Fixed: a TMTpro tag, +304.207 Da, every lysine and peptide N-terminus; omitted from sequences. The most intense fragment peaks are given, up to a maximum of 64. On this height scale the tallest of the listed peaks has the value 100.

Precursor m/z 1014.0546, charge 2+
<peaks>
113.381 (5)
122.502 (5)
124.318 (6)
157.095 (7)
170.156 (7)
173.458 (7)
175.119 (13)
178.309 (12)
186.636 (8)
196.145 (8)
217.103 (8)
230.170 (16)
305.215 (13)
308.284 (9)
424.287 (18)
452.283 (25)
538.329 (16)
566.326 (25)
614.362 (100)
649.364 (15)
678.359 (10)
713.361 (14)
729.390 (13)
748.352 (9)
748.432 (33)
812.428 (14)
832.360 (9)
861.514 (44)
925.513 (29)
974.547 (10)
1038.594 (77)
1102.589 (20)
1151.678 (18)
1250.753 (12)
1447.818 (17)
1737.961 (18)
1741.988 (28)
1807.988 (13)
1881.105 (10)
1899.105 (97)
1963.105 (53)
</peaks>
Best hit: FNM[Oxidation]VIPLVDGM[Oxidation]IVSR
Confidence: firm
Modifications: oxidation on M3 and oxidation on M11; Chemical formula: C84[13C]7H152N20[15N]2O25S2; Share of listed intensity explained: 59%; Cleavages seen: 7 of 14; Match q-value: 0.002; Source protein: Ral GTPase-activating protein subunit beta (Ralgapb, Q8BQZ4); Residues: 1403-1417; Observed mass: 2026.095 Da
Matched peaks: 614.362 (y6-CH4SO) | 1038.594 (y10-CH4SO) | 861.514 (b5-CH4SO) | 748.432 (b4-CH4SO) | 925.513 (b5) | 452.283 (b1) | 566.326 (b2) | 1102.589 (y10) | 424.287 (a1) | 1151.678 (y11-CH4SO) | 538.329 (a2) | 649.364 (y12-NH3²⁺) | 713.361 (b3) | 812.428 (b4) | 175.119 (y1) | 305.215 (tag ion) | 729.390 (y7-CH4SO) | 1250.753 (y12-CH4SO) | 678.359 (y6)

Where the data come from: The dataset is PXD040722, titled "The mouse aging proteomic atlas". The sample derives from Mus musculus. Conditions of this sample: strain: C57BL/6J; genotype: wild type; mixed in run: ages 6, 15, 24 and 30 months. The digest was prepared with trypsin. The mass spectrometer used for acquisition was Orbitrap Fusion Lumos.